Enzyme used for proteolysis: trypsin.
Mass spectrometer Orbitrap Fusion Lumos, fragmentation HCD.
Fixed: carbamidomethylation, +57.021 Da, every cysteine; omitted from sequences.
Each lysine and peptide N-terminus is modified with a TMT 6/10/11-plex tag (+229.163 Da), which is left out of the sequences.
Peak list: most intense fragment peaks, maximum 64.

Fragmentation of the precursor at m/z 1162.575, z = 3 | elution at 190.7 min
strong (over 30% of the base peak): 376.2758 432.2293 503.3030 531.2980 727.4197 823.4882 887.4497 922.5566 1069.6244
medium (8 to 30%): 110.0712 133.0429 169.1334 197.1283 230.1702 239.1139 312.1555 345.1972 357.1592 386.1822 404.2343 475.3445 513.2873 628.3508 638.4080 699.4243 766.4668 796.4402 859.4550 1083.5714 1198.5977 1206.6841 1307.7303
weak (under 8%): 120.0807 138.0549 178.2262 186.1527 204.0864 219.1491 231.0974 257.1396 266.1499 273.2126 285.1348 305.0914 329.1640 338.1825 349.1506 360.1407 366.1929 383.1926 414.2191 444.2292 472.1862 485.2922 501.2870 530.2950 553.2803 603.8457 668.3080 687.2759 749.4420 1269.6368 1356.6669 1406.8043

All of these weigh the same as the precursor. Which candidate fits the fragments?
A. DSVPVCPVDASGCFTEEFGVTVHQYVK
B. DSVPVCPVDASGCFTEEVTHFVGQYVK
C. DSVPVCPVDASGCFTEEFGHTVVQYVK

Final answer: B, DSVPVCPVDASGCFTEEVTHFVGQYVK.

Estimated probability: 99%
Identified fragments:
- y1, 376.2758
- y2, 475.3445
- y3, 638.4080
- y4, 766.4668
- y5, 823.4882
- y6, 922.5566
- y7, 1069.6244
- y8, 1206.6841
- y8²⁺, 603.8457
- y9, 1307.7303
- y10, 1406.8043
- b1, 345.1972
- b2, 432.2293
- b3, 531.2980
- b4, 628.3508
- b5, 727.4197
- b6, 887.4497
- b8, 1083.5714
- b9, 1198.5977
- b10, 1269.6368
- b11, 1356.6669
- y4-NH3, 749.4420
- b2-H2O, 414.2191
- b3-H2O, 513.2873
- a2, 404.2343
- a3, 503.3030
- a5, 699.4243
- a6, 859.4550
- int. VP-CO, 169.1334
- int. VP, 197.1283
- int. TE, 231.0974
- int. TH, 239.1139
- int. HF-CO, 257.1396
- int. HF, 285.1348
- int. SGC, 305.0914
- int. PVD, 312.1555
- int. VTH, 338.1825
- int. GQY, 349.1506
- int. PVC, 357.1592
- int. TEE, 360.1407
- int. PVDA, 383.1926
- int. THF, 386.1822
- int. CPVD, 472.1862
- int. PVCPV, 553.2803
- int. PVCPVD, 668.3080
- immonium H, 110.0712
- immonium F, 120.0807
- immonium C(cam), 133.0429
- whole tag, 230.1702